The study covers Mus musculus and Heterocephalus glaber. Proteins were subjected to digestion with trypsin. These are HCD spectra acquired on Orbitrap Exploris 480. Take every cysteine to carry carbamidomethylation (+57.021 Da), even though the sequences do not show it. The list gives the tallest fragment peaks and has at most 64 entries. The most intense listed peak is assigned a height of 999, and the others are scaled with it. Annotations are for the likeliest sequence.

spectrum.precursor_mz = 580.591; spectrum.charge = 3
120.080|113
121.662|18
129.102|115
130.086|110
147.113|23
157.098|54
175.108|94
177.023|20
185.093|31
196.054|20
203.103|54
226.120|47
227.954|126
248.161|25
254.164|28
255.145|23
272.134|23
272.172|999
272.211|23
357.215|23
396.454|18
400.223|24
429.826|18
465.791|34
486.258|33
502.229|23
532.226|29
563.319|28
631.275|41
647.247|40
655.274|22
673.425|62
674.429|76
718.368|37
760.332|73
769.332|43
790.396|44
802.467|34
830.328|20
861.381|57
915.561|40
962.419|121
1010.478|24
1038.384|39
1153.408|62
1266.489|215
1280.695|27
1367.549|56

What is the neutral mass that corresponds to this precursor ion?
Computed: 1738.751 Da. Method: (m/z − 1.00728) × 3.

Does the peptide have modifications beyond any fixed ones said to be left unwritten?
Nope.

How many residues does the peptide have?
It contains 14 residues.

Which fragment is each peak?
- 272.172: y2 +PR
- 502.229: y4 +DD
- 631.275: y5 +E
- 655.274: y10 2+
- 769.332: y12 2+ +LD
- 203.103: b2 +TT
- 718.368: b6
- 962.419: b8 +ED
- 254.164: y2-H2O
- 255.145: y2-NH3
- 760.332: y6-H2O
- 185.093: b2-H2O
- 175.108: a2
- 272.134: internal-DR
- 120.080: immonium F

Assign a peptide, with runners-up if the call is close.
TTLDRMEDFEDDPR (near certain, 99%)

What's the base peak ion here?
m/z 272.172 is y2: the last 2 residues (PR), charge 1+.

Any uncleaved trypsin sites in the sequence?
n = 1; after R5.

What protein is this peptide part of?
WD repeat-containing protein 13 (Wdr13, Q91V09, Mus musculus), residues 88 to 101 (other genes whose proteins hold it: 1).